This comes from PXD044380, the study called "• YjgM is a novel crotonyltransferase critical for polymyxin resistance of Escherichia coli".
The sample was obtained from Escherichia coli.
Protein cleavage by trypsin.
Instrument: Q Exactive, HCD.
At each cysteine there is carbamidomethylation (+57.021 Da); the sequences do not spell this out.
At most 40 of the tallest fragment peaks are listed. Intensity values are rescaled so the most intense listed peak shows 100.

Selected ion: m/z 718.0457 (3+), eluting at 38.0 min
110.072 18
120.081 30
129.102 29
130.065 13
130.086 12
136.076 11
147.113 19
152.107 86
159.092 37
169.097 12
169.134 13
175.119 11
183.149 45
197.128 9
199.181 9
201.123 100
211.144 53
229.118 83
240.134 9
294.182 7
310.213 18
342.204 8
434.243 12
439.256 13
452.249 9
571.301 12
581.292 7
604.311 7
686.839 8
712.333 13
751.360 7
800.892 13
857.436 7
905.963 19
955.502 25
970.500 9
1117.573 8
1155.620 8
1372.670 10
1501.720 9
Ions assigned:
- y_1 +K, 147.113
- y_4 +GMV, 434.243
- y_5 +H, 571.301
- y_8 +STK(cr), 955.502
- y_10 +TV, 1155.620
- y_12 +GC, 1372.670
- y_12^2, 686.839
- y_13 +E, 1501.720
- y_13^2, 751.360
- y_14^2 +V, 800.892
- y_15^2 +L, 857.436
- y_16^2 +P, 905.963
- y_16^3, 604.311
- b_2 +DL, 229.118
- b_3 +L, 342.204
- b_4 +P, 439.256
- y_1-H2O, 129.102
- y_1-NH3, 130.086
- a_2, 201.123
- internal LP-CO, 183.149
- internal LP, 211.144
- internal PLV, 310.213
- immonium H, 110.072
Top hit: DLLPLVEGCTVSTK(cr)HGMVK
Reliability: firm
Molecular formula: C94H158N24O29S2 | Calculated monoisotopic mass: 2151.1068 Da | Mass error: +3.9 ppm | Matched intensity: 64% | Backbone bonds with an ion: 11 of 18 | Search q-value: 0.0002 | From protein: ATP-dependent protease ATPase subunit HslU (hslU, P0A6H6) | Location: 280-298 | Neutral mass: 2151.115 Da